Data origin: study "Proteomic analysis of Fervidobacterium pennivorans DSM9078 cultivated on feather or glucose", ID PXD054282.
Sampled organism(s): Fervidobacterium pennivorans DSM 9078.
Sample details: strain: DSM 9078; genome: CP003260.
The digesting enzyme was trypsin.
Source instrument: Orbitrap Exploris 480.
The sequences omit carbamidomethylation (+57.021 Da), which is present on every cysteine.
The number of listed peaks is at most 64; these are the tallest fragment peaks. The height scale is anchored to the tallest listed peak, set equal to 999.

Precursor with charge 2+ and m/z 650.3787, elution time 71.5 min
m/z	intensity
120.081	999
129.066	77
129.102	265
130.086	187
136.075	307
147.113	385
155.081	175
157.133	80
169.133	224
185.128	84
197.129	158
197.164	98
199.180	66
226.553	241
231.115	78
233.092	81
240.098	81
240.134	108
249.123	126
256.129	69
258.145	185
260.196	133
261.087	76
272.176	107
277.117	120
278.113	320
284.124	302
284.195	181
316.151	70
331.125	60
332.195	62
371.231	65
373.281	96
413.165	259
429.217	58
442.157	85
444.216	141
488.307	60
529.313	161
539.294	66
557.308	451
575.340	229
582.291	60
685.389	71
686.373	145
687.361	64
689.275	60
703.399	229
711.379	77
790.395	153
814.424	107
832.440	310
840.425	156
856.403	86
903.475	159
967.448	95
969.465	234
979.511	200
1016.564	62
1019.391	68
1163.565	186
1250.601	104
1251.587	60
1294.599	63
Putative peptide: LGLLIEETVNAK
Certainty: 0.90
Could also be: -
Modifications: none
Chemical formula: C58H102N14O19
Precursor error: -1.3 ppm
Backbone bonds with an ion: 5 of 11
Precursor neutral mass: 1298.743 Da
Residues whose order the peaks leave open: L1-L3, E6-V9, N10-A11
Peak annotations: 129.10: y1-H2O, 130.09: y1-NH3, 147.11: y1, 284.20: b3, 332.20: y3, 790.40: y7, 903.48: y8, 1016.56: y9
Probable second peptide in the scan: KEWIPGEEFEQSDLIK [z=3] - 258.15: b2, 260.20: y2, 373.28: y3, 488.31: y4, 557.31: b4, 575.34: y5, 703.40: y6, 711.38: b6, 832.44: y7, 840.43: b7, 969.47: b8, 979.51: y8